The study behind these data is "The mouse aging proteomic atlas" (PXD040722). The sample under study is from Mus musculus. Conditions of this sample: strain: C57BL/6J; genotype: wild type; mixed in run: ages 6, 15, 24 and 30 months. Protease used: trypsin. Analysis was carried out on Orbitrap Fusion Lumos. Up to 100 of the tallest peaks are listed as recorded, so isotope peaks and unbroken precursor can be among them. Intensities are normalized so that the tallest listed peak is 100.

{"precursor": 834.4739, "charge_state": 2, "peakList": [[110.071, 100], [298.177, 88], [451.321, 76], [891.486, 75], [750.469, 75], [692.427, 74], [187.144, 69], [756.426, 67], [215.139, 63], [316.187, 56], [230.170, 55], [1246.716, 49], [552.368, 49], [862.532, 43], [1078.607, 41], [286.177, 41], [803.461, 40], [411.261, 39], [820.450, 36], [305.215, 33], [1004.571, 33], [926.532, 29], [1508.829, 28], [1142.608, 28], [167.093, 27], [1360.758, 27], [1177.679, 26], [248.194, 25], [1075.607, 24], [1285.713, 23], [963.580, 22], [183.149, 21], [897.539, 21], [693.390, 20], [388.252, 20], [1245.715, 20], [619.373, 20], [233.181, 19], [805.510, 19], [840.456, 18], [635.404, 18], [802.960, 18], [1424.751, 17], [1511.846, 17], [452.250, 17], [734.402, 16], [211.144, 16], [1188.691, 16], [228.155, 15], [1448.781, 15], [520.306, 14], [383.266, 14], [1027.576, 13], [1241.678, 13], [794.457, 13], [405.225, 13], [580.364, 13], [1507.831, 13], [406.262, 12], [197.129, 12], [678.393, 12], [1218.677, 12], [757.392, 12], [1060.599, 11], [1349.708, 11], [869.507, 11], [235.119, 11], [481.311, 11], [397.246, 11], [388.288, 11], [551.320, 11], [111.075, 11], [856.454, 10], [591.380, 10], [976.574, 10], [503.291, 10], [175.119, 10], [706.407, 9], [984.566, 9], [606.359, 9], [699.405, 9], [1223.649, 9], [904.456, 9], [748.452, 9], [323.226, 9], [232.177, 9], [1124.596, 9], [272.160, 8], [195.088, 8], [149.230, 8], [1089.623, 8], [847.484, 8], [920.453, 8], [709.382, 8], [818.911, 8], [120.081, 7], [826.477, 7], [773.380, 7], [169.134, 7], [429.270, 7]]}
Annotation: 286.177 = y3 +PLG, 406.262 = b1 +(tmtpro)-T, 520.306 = b2 +N, 619.373 = b3 +V, 706.407 = b4 +S, 820.450 = b6 +GG, 891.486 = b7 +A, 1004.571 = b8 +I, 1075.607 = b9 +A, 1188.691 = b10 +L, 1245.715 = b11 +G, 405.225 = y4-H2O, 591.380 = a3, 976.574 = a8, 110.071 = imm. H, 305.215 = cleaved tag, 111.075 = imm. H isotope
First choice: (tmtpro)-TNVSGGAIALGHPLG [very strong]
Molecular formula: C67[13C]7H123N19[15N]2O22
Error: +0.3 ppm
Bonds covered: 11 of 14
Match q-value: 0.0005
Species: Mus musculus
Termini: one end was not made by the enzyme
Stretches of unproven order: P13-G15